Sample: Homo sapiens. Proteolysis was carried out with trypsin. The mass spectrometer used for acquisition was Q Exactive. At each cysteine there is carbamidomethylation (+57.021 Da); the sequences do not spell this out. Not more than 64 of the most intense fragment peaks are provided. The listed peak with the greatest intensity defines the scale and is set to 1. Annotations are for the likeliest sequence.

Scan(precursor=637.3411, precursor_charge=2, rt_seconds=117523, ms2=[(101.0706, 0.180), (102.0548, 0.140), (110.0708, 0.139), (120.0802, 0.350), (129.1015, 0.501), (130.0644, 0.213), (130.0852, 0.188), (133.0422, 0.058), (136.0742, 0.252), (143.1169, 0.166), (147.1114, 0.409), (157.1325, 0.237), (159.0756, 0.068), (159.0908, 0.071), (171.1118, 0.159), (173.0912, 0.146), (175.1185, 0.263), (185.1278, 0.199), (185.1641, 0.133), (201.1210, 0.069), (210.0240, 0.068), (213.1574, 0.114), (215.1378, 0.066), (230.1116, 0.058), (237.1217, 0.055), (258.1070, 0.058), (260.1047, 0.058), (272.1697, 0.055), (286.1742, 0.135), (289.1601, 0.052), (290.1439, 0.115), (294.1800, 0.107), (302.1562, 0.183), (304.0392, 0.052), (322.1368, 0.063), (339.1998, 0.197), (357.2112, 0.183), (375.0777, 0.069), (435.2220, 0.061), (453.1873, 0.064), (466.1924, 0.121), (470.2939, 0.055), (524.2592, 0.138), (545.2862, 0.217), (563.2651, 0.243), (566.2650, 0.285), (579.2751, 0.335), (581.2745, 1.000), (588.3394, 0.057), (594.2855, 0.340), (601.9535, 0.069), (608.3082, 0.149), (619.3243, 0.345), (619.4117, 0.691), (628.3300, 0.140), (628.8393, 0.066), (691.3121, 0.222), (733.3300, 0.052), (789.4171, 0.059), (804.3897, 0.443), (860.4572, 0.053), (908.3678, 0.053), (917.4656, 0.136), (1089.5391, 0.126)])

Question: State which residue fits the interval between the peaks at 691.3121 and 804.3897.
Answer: The step is 113.0776; leucine or isoleucine (L/I) has residue mass 113.0841 and matches it.

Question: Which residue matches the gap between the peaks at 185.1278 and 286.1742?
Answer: Gap: 101.0464 | Match: threonine (T) | Residue mass: 101.0477

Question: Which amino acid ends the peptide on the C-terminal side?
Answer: Arginine, R.

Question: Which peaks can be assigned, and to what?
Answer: immonium H at 110.0708 | immonium Y at 136.0742 | a2 at 157.1325 | y1 at 175.1185 | b2 at 185.1278 | b3 at 286.1742 | y2 at 290.1439 | b4-18 at 339.1998 | b4 at 357.2112 | b5 at 470.2939 | y9^2 at 545.2862 | y5 at 691.3121 | y6 at 804.3897

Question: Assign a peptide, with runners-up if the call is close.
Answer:
- ALTAIITYHDR: 0.99

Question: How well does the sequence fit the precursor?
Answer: The mass error is -11.8 ppm, as the calculated m/z is 637.3486.